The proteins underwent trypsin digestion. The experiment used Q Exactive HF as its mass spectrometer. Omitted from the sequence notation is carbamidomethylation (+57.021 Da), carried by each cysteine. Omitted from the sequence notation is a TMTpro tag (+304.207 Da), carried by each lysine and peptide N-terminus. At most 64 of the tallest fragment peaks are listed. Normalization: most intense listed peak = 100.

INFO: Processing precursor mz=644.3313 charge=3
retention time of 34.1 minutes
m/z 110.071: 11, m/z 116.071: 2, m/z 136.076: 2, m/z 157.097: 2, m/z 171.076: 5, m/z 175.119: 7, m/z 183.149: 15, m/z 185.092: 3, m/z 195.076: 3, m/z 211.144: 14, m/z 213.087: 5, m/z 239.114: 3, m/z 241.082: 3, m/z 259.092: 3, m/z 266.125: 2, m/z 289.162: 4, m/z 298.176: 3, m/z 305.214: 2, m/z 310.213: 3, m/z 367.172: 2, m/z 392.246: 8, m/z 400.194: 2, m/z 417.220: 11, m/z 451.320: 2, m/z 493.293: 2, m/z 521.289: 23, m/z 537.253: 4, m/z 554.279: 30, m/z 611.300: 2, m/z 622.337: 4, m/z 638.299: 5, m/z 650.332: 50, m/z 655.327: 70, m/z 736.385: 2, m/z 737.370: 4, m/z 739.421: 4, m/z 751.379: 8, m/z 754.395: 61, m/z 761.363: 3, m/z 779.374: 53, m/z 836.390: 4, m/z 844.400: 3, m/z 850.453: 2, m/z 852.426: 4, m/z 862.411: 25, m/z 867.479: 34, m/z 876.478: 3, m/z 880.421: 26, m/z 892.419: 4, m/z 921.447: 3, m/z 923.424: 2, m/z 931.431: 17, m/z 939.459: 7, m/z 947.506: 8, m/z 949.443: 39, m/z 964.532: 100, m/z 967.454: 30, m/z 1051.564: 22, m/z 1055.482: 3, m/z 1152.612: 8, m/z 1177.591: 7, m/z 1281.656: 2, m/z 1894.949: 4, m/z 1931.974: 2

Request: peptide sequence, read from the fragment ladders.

Precursor (3+) at m/z 644.3313: neutral mass 1929.972 Da.

y series, read from the C-terminus, beginning at water plus a proton (19.018):
y1 175.119: +156.101 = R
y2 289.162: +114.043 = N
y3 417.220: +128.058 = Q
y4 554.279: +137.059 = H
y5 655.327: +101.048 = T
y6 754.395: +99.068 = V
y7 867.479: +113.084 = L/I
y8 964.532: +97.053 = P
y9 1051.564: +87.032 = S
y10 1152.612: +101.048 = T
y11 1281.656: +129.044 = E
Difference between MH+ and the last y ion: 649.32 = a gap (residues unknown)

b ions read from the N-terminal end; the starting point is a proton (1.007):
b1 392.246: +391.239 = S with the terminal +304.21
b2 521.289: +129.043 = E
b3 650.332: +129.043 = E
b4 779.374: +129.042 = E
b5 880.421: +101.047 = T
b6 967.454: +87.033 = S
b8 1177.591: +210.137 = possibly L/I + P

The assignment is SEEETSPLVTHQNR, and calculation gives its mass as 1929.972 Da. The masses do not tell L from I, so that choice is not read from the ladders.

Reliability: high
Peak assignments: y(1) 175.119, y(2) 289.162, y(3) 417.220, y(4) 554.279, y(5) 655.327, y(6) 754.395, y(7) 867.479, y(8) 964.532, y(9) 1051.564, y(10) 1152.612, y(11) 1281.656, b(1) 392.246, b(2) 521.289, b(3) 650.332, b(4) 779.374, b(5) 880.421, b(6) 967.454, b(8) 1177.591, y(3)-NH3 400.194, y(4)-NH3 537.253, y(5)-NH3 638.299, y(6)-H2O 736.385, y(6)-NH3 737.370, y(7)-NH3 850.453, y(8)-NH3 947.506, b(4)-H2O 761.363, b(5)-H2O 862.411, b(6)-H2O 949.443, a(2) 493.293, a(3) 622.337, a(4) 751.379, a(5) 852.426, a(6) 939.459, int(SP-CO) 157.097, int(PL-CO) 183.149, int(SP) 185.092, int(PL) 211.144, int(TH) 239.114, int(EE-H2O) 241.082, int(EE) 259.092, int(HQ) 266.125, int(SPL) 298.176, int(PLV) 310.213, int(THQ) 367.172, immonium H 110.071, tag ion 305.214